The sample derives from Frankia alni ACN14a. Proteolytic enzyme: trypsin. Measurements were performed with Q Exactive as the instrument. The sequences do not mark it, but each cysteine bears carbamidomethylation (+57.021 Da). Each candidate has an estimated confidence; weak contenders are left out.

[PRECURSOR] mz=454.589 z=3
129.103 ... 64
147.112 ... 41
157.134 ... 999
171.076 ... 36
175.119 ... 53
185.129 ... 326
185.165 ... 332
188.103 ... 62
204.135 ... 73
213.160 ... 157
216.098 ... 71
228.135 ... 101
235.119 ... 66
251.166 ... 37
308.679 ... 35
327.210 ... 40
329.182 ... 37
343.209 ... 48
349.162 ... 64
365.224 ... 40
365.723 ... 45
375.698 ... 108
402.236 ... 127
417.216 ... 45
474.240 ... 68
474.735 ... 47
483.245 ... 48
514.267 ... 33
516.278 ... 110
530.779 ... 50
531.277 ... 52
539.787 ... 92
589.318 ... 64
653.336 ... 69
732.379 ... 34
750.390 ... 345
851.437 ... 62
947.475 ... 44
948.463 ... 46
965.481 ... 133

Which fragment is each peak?
y1 147.112, y2 204.135, y4 402.236, y5 516.278, y6 653.336, y7 750.390, y7(2+) 375.698, y8 851.437, y9 965.481, y9(2+) 483.245, y10(2+) 539.787, y11(2+) 589.318, b2 185.129, y1-18 129.103, y7-18 732.379, y8-18(2+) 417.216, y9-18 947.475, y9-17 948.463, y9-18(2+) 474.240, y9-17(2+) 474.735, y10-18(2+) 530.779, y10-17(2+) 531.277, a2 157.134, int(IV-28) 185.165, int(NT-28) 188.103, int(IV) 213.160, int(NT) 216.098, int(LN) 228.135, int(PH) 235.119, int(LNT) 329.182, int(PHN) 349.162

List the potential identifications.
AIVLNTPHNPTGK (confidence 99%)

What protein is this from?
Transaminase (FRAAL6066, Q0RCY4), residues 172 to 184.

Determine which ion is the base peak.
For m/z 157.134, the assignment is a2: the first 2 residues (AI), charge 1+, minus CO.